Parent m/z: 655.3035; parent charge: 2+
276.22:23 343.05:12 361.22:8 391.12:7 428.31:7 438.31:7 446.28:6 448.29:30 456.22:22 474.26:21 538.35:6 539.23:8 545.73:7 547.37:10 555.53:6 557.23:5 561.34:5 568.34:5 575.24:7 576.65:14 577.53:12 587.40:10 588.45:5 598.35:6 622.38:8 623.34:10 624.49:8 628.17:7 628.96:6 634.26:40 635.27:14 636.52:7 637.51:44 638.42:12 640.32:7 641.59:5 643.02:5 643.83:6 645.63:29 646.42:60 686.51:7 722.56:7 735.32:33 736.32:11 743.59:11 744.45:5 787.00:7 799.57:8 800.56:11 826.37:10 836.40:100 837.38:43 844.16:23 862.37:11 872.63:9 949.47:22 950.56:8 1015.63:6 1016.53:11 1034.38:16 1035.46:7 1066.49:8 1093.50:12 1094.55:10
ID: TDGSITTWGDTR
ID confidence: firm, 99%
Mods: none; Calculated mass: 1308.5946 Da; Mass error: -1.6 ppm; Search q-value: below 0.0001; Neutral mass: 1308.592 Da; Order taken from the database: T1-D2, G3-S4, T11-R12
Annotation: 276.22 y2, 343.05 b4-H2O, 361.22 b4, 391.12 y3, 446.28 a5, 448.29 y4, 456.22 b5-H2O, 474.26 b5, 547.37 y10^2+, 557.23 b6-H2O, 575.24 b6, 634.26 y5, 635.27 y5 M+1, 646.42 prec-H2O^2+, 735.32 y6, 736.32 y6 M+1, 836.40 y7, 837.38 y7 M+1, 862.37 b8, 949.47 y8, 950.56 y8 M+1, 1034.38 b10, 1035.46 b10 M+1, 1093.50 y10, 1094.55 y10 M+1

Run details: The study covers Bathymodiolus thermophilus and Bathymodiolus azoricus. Conditions of this sample: material: gill tissue. Enzyme used for proteolysis: trypsin. Fragments were measured at unit resolution, so match them within 0.5 m/z.